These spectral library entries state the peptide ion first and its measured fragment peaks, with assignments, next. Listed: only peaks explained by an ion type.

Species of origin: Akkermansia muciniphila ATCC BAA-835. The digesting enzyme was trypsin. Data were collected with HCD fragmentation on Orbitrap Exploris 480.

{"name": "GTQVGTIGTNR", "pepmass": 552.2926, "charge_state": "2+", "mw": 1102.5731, "peaks": [[101.071, 244, "imm. Q"], [131.081, 59, "a2"], [141.066, 157, "b2-H2O"], [158.092, 46, "y1-NH3"], [159.077, 61, "b2"], [175.119, 86, "y1"], [200.139, 51, "internal QV-CO"], [228.135, 20, "internal QV"], [269.124, 265, "b3-H2O"], [287.134, 182, "b3"], [289.162, 19, "y2"], [358.210, 30, "a4"], [369.175, 23, "b4-NH3"], [386.204, 40, "b4"], [390.212, 27, "y3"], [430.208, 20, "y4-NH3"], [447.232, 283, "y4"], [464.254, 131, "y9-H2O++"], [526.262, 24, "b6-H2O"], [543.288, 58, "precursor-H2O++"], [544.280, 19, "b6"], [560.316, 160, "y5"], [661.362, 155, "y6"], [700.370, 100, "y7-H2O"], [701.365, 42, "y7-NH3"], [718.384, 999, "y7"], [799.443, 67, "y8-H2O"], [817.452, 429, "y8"], [928.486, 71, "y9-NH3"], [929.472, 29, "b10"], [945.514, 60, "y9"]]}
Confidence: 99%